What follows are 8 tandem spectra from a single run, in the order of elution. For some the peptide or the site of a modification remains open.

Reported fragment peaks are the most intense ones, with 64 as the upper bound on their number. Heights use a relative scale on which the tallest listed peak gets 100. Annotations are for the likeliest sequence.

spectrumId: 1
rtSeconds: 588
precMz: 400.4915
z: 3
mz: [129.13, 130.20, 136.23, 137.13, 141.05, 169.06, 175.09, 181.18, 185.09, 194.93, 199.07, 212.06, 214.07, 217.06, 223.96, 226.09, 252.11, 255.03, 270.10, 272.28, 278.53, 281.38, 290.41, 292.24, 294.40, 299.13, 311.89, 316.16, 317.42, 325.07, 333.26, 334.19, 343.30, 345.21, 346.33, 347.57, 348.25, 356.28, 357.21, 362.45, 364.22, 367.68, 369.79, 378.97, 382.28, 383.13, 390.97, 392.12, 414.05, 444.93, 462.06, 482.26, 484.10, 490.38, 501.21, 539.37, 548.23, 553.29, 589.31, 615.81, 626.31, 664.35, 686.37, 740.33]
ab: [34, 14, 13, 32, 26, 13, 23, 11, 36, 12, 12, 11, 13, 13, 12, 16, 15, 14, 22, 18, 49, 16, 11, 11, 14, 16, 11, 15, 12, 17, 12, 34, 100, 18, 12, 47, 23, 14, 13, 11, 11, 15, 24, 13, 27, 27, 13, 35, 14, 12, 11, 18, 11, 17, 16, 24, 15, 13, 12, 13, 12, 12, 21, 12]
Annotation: 185.09 -> y1, 482.26 -> y3, 740.33 -> y5, 217.06 -> b2, 589.31 -> b5, 345.21 -> y2 or b3
Top candidate: TDQDEEHC(+57.02)R(+10.01) 60%

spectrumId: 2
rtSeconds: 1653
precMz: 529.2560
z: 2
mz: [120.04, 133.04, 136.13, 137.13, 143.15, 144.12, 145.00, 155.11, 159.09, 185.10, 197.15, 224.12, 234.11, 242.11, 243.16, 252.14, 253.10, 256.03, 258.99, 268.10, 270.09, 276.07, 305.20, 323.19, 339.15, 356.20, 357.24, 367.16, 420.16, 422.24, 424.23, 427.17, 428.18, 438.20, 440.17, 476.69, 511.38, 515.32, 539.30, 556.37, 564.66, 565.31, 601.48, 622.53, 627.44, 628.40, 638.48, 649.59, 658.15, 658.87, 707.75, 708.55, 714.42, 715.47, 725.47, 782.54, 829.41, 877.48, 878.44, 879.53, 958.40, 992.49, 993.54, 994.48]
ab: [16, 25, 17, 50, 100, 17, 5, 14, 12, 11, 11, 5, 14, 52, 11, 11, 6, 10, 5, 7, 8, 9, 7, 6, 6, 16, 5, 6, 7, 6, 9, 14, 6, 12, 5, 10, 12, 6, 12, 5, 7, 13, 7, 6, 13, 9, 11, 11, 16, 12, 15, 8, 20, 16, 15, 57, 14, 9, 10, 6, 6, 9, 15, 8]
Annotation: 155.11 -> y1, 268.10 -> y2, 367.16 -> y3, 424.23 -> y4, 539.30 -> y5, 270.09 -> y5²⁺, 638.48 -> y6, 725.47 -> y7, 782.54 -> y8, 276.07 -> b2, 420.16 -> b4, 137.13 -> y1-H2O, 305.20 -> a3
Top candidate: DC(+57.02)GSVDGVIK(+8.01) 99%
Modified residues: carbamidomethylation on C2 and a heavy SILAC label on K10; Precursor mass error: -2.5 ppm; Cleavages seen: 8 of 9

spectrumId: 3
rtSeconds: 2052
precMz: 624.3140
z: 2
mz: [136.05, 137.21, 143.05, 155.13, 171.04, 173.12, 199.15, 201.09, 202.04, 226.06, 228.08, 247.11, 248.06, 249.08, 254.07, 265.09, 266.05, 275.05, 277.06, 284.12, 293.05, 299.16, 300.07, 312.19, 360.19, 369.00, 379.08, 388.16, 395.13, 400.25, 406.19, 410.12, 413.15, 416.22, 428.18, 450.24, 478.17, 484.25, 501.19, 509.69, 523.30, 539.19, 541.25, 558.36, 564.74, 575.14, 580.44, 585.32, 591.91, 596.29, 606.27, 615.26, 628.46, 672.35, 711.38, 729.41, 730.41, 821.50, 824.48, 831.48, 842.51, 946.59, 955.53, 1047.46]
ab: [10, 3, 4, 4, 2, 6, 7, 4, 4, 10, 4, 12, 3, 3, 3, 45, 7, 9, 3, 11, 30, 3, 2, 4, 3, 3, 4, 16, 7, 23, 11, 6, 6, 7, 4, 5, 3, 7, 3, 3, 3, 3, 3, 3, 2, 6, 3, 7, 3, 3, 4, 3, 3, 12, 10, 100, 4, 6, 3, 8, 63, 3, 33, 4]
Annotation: 155.13 -> y1, 284.12 -> y2, 413.15 -> y3, 484.25 -> y4, 585.32 -> y5, 672.35 -> y6, 729.41 -> y7, 842.51 -> y8, 955.53 -> y9, 293.05 -> b2, 406.19 -> b3, 395.13 -> y3-H2O, 711.38 -> y7-H2O, 824.48 -> y8-H2O, 275.05 -> b2-H2O, 388.16 -> b3-H2O, 501.19 -> b4-H2O, 558.36 -> b5-H2O, 265.09 -> a2, 136.05 -> imm. Y, 730.41 -> y7 13C
Top candidate: EYLLGSTAEEK(+8.01) 99%
Modified residues: a heavy SILAC label on K11; Precursor mass error: -3.0 ppm; Cleavages seen: 9 of 10

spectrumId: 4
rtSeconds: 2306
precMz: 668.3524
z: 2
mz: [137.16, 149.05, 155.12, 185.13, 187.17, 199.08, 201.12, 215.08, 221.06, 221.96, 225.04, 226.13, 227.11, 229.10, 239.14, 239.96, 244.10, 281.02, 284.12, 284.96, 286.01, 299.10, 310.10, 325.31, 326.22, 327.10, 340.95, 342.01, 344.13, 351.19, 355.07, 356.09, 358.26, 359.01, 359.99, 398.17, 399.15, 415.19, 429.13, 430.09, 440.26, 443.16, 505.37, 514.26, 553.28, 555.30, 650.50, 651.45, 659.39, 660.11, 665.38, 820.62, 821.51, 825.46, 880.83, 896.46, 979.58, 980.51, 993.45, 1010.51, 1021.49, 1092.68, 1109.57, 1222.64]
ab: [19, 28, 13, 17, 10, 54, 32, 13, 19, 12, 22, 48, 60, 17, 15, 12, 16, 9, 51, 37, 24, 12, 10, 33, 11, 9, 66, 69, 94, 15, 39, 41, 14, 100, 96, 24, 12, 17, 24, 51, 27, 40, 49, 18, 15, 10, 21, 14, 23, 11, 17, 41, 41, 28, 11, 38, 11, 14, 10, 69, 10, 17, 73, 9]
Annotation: 155.12 -> y1, 351.19 -> y3, 505.37 -> y5, 665.38 -> y6, 825.46 -> y7, 896.46 -> y8, 1010.51 -> y9, 1109.57 -> y10, 555.30 -> y10²⁺, 1222.64 -> y11, 227.11 -> b2, 440.26 -> b4, 137.16 -> y1-H2O, 993.45 -> y9-NH3, 199.08 -> a2, 659.39 -> parent-H2O²⁺
Top candidate: ILVNAC(+57.02)C(+57.02)PGPVK(+8.01) 99%
Modified residues: carbamidomethylation on C6, carbamidomethylation on C7 and a heavy SILAC label on K12; Precursor mass error: -2.1 ppm; Cleavages seen: 9 of 11

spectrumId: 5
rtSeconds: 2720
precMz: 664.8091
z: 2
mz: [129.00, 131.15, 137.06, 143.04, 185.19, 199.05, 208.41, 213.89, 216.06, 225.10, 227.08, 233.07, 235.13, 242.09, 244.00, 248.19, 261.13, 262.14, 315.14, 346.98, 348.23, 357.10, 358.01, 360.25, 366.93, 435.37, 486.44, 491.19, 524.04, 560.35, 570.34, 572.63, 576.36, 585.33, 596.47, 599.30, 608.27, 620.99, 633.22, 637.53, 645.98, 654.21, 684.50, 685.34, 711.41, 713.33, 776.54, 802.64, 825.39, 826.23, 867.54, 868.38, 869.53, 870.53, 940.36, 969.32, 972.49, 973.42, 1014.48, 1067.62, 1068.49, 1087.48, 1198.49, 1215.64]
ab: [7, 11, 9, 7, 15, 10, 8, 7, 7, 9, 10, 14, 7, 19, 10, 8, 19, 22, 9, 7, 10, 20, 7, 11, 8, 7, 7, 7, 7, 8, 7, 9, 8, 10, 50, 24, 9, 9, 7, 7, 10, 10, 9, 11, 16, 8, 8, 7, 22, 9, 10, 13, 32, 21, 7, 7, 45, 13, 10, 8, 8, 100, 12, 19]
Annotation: 185.19 -> y1, 348.23 -> y2, 596.47 -> y4, 711.41 -> y5, 825.39 -> y6, 972.49 -> y7, 1087.48 -> y8, 1215.64 -> y9, 608.27 -> y9²⁺, 242.09 -> b2, 357.10 -> b3, 225.10 -> b2-NH3, 826.23 -> y6 13C, 973.42 -> y7 13C
Top candidate: IQDFNDTFYR(+10.01) 99%
Modified residues: a heavy SILAC label on R10; Precursor mass error: -2.7 ppm; Cleavages seen: 8 of 9

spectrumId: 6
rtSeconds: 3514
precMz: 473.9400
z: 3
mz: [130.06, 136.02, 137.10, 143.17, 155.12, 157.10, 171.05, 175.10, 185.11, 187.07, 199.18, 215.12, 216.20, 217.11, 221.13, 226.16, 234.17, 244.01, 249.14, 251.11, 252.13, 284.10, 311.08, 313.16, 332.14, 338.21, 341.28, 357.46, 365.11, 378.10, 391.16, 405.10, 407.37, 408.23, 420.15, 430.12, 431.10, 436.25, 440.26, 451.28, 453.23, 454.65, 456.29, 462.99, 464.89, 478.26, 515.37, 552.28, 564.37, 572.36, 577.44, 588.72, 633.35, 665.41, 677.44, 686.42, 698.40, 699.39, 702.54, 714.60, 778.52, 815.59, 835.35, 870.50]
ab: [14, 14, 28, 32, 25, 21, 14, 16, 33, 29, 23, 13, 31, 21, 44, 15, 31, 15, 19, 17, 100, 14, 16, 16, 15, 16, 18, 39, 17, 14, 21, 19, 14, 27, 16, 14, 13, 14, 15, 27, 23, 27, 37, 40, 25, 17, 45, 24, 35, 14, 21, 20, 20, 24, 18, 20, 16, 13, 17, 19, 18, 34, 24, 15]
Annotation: 155.12 -> y1, 252.13 -> y2, 365.11 -> y3, 478.26 -> y4, 577.44 -> y5, 714.60 -> y6, 357.46 -> y6²⁺, 815.59 -> y7, 408.23 -> y7²⁺, 464.89 -> y8²⁺, 515.37 -> y9²⁺, 244.01 -> b2, 391.16 -> b3, 633.35 -> b11²⁺, 137.10 -> y1-H2O, 234.17 -> y2-H2O, 226.16 -> b2-H2O, 462.99 -> b8-H2O²⁺, 216.20 -> a2
Top candidate: NEFTITHVLIPK(+8.01) 99%
Modified residues: a heavy SILAC label on K12; Precursor mass error: -2.2 ppm; Cleavages seen: 10 of 11

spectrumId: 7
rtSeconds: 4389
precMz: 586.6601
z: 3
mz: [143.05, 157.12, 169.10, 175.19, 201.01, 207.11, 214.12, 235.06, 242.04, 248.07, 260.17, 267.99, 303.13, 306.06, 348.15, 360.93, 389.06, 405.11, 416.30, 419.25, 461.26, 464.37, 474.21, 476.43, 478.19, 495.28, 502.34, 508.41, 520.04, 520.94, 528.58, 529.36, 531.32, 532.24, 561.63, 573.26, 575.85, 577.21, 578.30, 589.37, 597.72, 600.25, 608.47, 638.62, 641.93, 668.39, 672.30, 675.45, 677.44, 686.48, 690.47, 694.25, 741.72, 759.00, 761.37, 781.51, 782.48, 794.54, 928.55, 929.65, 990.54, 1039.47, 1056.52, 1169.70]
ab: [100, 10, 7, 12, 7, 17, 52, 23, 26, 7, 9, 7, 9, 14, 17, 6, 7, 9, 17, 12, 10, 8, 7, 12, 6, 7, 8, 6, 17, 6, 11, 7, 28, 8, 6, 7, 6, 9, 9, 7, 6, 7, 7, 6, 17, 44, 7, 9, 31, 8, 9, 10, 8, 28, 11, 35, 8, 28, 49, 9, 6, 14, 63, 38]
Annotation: 175.19 -> y1, 416.30 -> y3, 531.32 -> y4, 668.39 -> y5, 781.51 -> y6, 928.55 -> y7, 1056.52 -> y8, 1169.70 -> y9, 641.93 -> y10²⁺, 677.44 -> y11²⁺, 759.00 -> y12²⁺, 794.54 -> y13²⁺, 405.11 -> b3, 476.43 -> b4, 589.37 -> b5, 157.12 -> y1-H2O, 520.04 -> y8-H2O²⁺, 143.05 -> a1, 214.12 -> a2, 532.24 -> y4 13C, 782.48 -> y6 13C, 929.65 -> y7 13C
Top candidate: (+57.02)-LAYAIIQFLHDQLR 85%
Modified residues: carbamidomethylation on the N-terminus; Precursor mass error: -2.3 ppm; Cleavages seen: 12 of 13

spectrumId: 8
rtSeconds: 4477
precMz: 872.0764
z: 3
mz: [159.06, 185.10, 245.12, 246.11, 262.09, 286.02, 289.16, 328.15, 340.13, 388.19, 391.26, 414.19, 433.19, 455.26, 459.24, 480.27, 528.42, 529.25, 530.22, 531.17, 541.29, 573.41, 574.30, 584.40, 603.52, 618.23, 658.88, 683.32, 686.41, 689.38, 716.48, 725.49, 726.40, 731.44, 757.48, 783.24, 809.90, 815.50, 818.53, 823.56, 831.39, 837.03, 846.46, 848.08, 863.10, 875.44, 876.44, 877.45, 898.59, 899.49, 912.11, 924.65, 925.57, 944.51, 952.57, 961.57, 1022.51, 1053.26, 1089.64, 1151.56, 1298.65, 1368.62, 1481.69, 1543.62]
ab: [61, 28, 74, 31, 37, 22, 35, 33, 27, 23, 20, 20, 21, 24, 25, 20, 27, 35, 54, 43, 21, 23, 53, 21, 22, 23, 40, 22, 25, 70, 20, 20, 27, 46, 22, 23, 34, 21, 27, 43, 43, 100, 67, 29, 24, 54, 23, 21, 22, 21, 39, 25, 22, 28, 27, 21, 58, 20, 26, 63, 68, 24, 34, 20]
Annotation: 289.16 -> y3, 388.19 -> y4, 574.30 -> y5, 689.38 -> y6, 875.44 -> y7, 1022.51 -> y8, 1151.56 -> y9, 1298.65 -> y10, 1543.62 -> y12, 414.19 -> b3, 618.23 -> b5, 731.44 -> b6, 846.46 -> b7, 658.88 -> b11²⁺, 584.40 -> b10-H2O²⁺, 159.06 -> imm. W, 876.44 -> y7 13C
Top candidate: (+57.02)-VKEFGIDPQNMFEFWDWVGGR 60%

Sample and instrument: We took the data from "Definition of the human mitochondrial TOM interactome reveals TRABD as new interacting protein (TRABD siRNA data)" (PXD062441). The analysed material came from Homo sapiens. The study maps the human mitochondrial TOM complex interactome and identifies TRABD as a new interactor. In this dataset, HEK293 cells were treated with TRABD siRNA or non-targeting siRNA, SILAC labelled, and lysates were mixed to measure the effect of TRABD knockdown on the cellular proteome, in four biological replicates with a label switch. Sample details: strain: HEK293 Flp-In T-REx; material: whole cell lysate; medium: SILAC DMEM high glucose with 10% dialyzed FBS; time: 72 h after siRNA transfection; silac mix: TRABD siRNA versus non-targeting siRNA. The sample was digested using trypsin. Acquisition: HCD on Orbitrap Ascend. Fragment masses are of low resolution, good to about 0.5 m/z.